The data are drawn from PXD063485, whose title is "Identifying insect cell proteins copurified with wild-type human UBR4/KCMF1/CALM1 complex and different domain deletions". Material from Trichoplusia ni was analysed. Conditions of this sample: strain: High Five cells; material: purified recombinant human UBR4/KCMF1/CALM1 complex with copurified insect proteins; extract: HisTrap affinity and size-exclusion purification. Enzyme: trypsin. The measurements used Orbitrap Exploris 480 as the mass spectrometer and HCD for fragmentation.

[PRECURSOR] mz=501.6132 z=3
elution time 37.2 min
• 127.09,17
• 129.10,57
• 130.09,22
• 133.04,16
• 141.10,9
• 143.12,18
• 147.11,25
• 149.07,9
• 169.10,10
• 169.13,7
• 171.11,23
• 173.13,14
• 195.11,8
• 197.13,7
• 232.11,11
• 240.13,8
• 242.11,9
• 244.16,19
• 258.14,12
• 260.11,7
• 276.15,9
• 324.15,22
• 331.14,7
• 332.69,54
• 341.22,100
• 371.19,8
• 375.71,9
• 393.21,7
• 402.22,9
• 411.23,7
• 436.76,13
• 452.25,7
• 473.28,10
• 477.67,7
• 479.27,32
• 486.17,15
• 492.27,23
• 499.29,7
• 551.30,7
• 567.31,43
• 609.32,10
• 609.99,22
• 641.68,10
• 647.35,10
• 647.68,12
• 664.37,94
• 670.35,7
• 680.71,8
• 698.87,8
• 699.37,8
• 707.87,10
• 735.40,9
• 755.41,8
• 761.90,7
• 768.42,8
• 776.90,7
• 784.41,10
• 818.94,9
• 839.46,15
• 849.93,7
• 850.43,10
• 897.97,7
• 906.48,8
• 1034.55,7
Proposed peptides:
* (cam)-SPVKPTTAPPEPPK (prob. 0.70)
* other (prob. 0.30)
Neutral mass: 1501.818 Da
Matched peaks: y1-H2O 129.10, y1-NH3 130.09, int(AP-CO) 141.10, y1 147.11, int(AP) 169.10, int(PV-CO) 169.13, y3++ 171.11, int(PP) 195.11, int(PV) 197.13, b2 242.11, y2 244.16, int(PPE) 324.15, y6++ 332.69, y3 341.22, int(PTTA) 371.19, b7-H2O++ 375.71, b8-H2O++ 411.23, b4-NH3 452.25, y5 567.31, y6 664.37, b13-NH3++ 670.35, y7 735.40, b7 768.42, b8 839.46, y10 1034.55